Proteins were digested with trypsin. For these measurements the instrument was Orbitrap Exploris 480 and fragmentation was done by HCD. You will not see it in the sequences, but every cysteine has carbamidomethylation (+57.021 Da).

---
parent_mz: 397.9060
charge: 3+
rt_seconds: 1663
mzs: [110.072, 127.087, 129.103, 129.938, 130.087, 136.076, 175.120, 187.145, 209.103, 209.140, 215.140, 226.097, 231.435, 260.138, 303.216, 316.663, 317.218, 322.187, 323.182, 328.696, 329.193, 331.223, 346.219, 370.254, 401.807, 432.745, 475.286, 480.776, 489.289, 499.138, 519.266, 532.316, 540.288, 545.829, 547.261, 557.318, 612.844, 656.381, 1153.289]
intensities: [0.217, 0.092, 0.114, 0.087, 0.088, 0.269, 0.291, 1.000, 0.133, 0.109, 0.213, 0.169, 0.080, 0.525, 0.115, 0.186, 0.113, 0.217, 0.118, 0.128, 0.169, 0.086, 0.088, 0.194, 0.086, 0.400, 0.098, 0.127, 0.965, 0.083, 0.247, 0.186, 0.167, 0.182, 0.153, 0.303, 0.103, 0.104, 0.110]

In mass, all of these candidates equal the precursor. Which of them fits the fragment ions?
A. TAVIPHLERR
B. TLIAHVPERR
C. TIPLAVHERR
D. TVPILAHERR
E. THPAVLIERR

The peptide is TLIAHVPERR (B). How many b and y ions match? 3 for A, 9 for B, 5 for C, 3 for D and 3 for E.

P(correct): 99%
Ions assigned: imm. H 110.07; y1 175.12; a2 187.15; int(AH) 209.10; b2 215.14; int(IAH) 322.19; y5^2 328.70; y2 331.22; y7^2 432.75; y8-NH3^2 480.78; y8^2 489.29; y4-NH3 540.29; y9^2 545.83; y4 557.32; y5 656.38